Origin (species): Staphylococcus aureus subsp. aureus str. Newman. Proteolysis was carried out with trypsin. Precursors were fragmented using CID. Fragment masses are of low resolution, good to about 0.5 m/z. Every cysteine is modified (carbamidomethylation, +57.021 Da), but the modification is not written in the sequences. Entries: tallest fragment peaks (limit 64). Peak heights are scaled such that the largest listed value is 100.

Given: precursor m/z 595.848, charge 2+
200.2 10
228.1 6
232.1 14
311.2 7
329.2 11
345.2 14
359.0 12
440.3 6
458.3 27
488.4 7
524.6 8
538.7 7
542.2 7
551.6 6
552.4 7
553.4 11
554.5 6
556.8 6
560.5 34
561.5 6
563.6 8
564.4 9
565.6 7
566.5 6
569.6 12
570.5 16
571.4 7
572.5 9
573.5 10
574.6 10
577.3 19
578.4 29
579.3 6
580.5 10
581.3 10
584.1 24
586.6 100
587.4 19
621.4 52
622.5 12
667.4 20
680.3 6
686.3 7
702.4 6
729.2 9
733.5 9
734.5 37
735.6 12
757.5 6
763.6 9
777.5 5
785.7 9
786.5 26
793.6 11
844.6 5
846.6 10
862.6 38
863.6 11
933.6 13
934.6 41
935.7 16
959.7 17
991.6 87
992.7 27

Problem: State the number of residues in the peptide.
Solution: Number of residues: 10.

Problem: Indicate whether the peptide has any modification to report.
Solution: No, none to report.

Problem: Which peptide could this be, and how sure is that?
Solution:
1) AKEQLYLIGR (high)

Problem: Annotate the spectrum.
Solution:
b(2): 200.2
y(2): 232.1
b(3)-H2O: 311.2
b(3): 329.2
y(3): 345.2
y(4): 458.3
b(5)-H2O: 552.4
b(5)-NH3: 553.4
y(9)^2: 560.5
b(5): 570.5
b(5)+i: 571.4
precursor-H2O^2: 586.6
y(5): 621.4
y(5)+i: 622.5
b(6): 733.5
y(6): 734.5
y(6)+i: 735.6
y(7)-H2O: 844.6
b(7): 846.6
y(7): 862.6
y(7)+i: 863.6
b(8): 959.7
y(8): 991.6
y(8)+i: 992.7